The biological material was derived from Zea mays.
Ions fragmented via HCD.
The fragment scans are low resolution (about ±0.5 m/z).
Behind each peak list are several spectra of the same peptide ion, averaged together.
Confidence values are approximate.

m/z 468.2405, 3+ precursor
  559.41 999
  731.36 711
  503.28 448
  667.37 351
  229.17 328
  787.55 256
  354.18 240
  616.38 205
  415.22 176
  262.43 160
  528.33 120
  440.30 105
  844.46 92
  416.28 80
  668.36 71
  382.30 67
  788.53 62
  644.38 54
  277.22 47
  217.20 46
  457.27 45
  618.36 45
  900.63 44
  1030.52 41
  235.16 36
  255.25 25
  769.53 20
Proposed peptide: SM[Oxidation]HMLDIADLIK
Probability: 85%
Next best: SMHM[Oxidation]LDIADLIK (15%)
Same sequence; the site is what is uncertain.
Formula: C60H103N15O19S2 | Monoisotopic mass: 1401.6996 Da | Matched intensity: 66% | Backbone bonds with an ion: 6 of 11 | Order not fixed by the main ion series: S1-M2, H3-M4, A8-D9, L10-K12
Peak identities, assuming the first:
* 217.20 = b2-H2O
* 235.16 = b2
* 354.18 = b3-H2O
* 503.28 = b4
* 559.41 = y5
* 616.38 = b5
* 731.36 = b6
* 769.53 = y7-H2O
* 787.55 = y7
* 788.53 = y7 iso1
* 844.46 = b7
* 900.63 = y8
* 1030.52 = b9